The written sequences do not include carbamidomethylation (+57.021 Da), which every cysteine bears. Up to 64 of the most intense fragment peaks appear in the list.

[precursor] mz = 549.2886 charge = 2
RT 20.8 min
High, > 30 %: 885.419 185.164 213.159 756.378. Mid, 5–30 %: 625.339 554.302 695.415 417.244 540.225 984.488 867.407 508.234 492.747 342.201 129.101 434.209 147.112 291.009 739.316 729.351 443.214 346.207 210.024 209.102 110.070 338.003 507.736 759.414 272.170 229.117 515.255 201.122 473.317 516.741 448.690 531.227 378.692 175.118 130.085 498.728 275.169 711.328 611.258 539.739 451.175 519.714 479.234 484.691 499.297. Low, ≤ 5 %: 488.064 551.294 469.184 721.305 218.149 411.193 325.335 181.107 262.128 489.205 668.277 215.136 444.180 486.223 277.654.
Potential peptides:
* IVEMAHAAGAK (prob. 99%)
Formula: C47H80N14O14S
Monoisotopic mass: 1096.5699 Da
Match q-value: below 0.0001
Precursor neutral mass: 1096.563 Da
Order not shown by the fragments: none
Peaks accounted for: 110.070 [immonium H], 129.101 [y1-H2O], 130.085 [y1-NH3], 147.112 [y1], 181.107 [internal-AH-CO], 185.164 [a2], 201.122 [y2-NH3], 209.102 [internal-AH], 213.159 [b2], 218.149 [y2], 229.117 [internal-VE], 275.169 [y3], 277.654 [y6(2+)], 342.201 [b3], 346.207 [y4], 378.692 [y8(2+)], 417.244 [y5], 434.209 [y9-H2O(2+)], 443.214 [y9(2+)], 469.184 [internal-EMAH], 492.747 [y10(2+)], 554.302 [y6], 625.339 [y7], 756.378 [y8], 867.407 [y9-H2O], 885.419 [y9], 984.488 [y10]

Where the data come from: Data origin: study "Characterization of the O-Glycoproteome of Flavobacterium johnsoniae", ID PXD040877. The sample material stems from Flavobacterium johnsoniae UW101. Recorded for this sample: strain: UW101; material: soluble fraction; extract: SDS-PAGE gel bands, trypsin digest. Cleavage enzyme: trypsin. The data come from Orbitrap Fusion Lumos.